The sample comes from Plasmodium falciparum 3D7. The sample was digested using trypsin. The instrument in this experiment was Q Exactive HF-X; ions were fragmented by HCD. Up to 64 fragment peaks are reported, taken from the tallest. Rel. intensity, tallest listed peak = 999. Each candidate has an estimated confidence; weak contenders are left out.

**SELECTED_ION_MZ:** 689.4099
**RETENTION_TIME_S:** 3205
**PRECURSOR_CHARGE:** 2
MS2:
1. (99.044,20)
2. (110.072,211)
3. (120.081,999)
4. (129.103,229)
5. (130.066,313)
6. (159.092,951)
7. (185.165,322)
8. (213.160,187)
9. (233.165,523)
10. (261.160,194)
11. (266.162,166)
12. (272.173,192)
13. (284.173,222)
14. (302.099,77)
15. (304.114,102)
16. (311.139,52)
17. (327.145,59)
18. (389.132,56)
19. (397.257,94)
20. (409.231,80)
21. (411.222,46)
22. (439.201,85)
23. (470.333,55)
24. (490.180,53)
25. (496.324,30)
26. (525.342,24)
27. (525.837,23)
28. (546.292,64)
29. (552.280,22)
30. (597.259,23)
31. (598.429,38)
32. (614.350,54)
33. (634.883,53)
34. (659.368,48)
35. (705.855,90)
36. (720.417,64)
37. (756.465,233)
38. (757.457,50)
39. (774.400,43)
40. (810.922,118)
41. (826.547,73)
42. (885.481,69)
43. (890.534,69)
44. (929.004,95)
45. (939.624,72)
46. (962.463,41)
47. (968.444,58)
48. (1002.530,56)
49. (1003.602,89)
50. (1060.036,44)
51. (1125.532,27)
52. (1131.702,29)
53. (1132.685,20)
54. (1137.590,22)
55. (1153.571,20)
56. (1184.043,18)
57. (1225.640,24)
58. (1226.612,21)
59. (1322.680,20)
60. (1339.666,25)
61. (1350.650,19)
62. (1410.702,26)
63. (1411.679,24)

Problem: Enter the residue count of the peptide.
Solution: Length: 11 residues.

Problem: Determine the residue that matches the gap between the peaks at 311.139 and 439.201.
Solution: The residue mass of glutamine (Q) is 128.059, which matches the gap of 128.062.

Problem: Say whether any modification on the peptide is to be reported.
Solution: Modifications to report: none.

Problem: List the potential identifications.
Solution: FYQIIDKPIIK [very high]

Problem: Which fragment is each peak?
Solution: 470.333: y(4); 598.429: y(5); 826.547: y(7); 939.624: y(8); 311.139: b(2); 439.201: b(3); 552.280: b(4); 129.103: y(1)-H2O; 525.342: y(9)-H2O++; 525.837: y(9)-NH3++; 120.081: imm(F)